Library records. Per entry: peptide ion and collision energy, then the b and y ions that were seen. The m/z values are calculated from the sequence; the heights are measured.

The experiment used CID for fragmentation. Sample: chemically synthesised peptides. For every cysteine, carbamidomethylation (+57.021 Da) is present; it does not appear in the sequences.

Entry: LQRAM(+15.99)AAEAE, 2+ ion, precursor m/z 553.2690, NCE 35
958.477: 17 (b9+)
887.440: 61 (b8+)
864.388: 9 (y8+)
758.398: 33 (b7+)
708.287: 4 (y7+)
687.361: 15 (b6+)
637.250: 2 (y6+)
616.324: 14 (b5+)
496.727: 2 (y9++)
490.214: 8 (y5+)
479.742: 100 (b9++)
469.288: 5 (b4+)
444.224: 28 (b8++)
432.698: 2 (y8++)
419.177: 6 (y4+)
398.251: 6 (b3+)
379.703: 7 (b7++)
348.140: 9 (y3+)
242.150: 3 (b2+)
219.098: 20 (y2+)

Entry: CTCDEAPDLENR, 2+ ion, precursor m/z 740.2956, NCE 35
1305.472: 5 (b11+)
1218.505: 33 (y10+)
1191.429: 12 (b10+)
1062.387: 19 (b9+)
1058.475: 26 (y9+)
949.303: 10 (b8+)
943.448: 26 (y8+)
834.276: 2 (b7+)
814.405: 100 (y7+)
743.368: 5 (y6+)
666.186: 40 (b5+)
660.280: 5 (y11++)
646.315: 17 (y5+)
609.756: 26 (y10++)
537.143: 29 (b4+)
531.289: 86 (y4+)
422.116: 10 (b3+)
418.204: 26 (y3+)
407.706: 2 (y7++)
372.188: 2 (y6++)
289.162: 21 (y2+)
262.086: 7 (b2+)

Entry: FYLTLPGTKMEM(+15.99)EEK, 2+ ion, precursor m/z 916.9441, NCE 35
1686.775: 2 (b14+)
1557.733: 4 (b13+)
1409.665: 5 (y12+)
1308.617: 6 (y11+)
1281.655: 4 (b11+)
1195.533: 100 (y10+)
1152.612: 2 (b10+)
1098.481: 4 (y9+)
1041.459: 1 (y8+)
940.411: 2 (y7+)
893.477: 3 (b8+)
843.410: 5 (y14++)
812.316: 5 (y6+)
779.370: 2 (b13++)
761.878: 12 (y13++)
735.408: 9 (b6+)
714.849: 2 (b12++)
705.336: 5 (y12++)
681.276: 3 (y5+)
654.812: 6 (y11++)
638.355: 8 (b5+)
598.270: 7 (y10++)
576.810: 1 (b10++)
552.233: 3 (y4+)
525.271: 5 (b4+)
511.289: 1 (b9++)
424.223: 2 (b3+)
405.198: 1 (y3+)
311.139: 4 (b2+)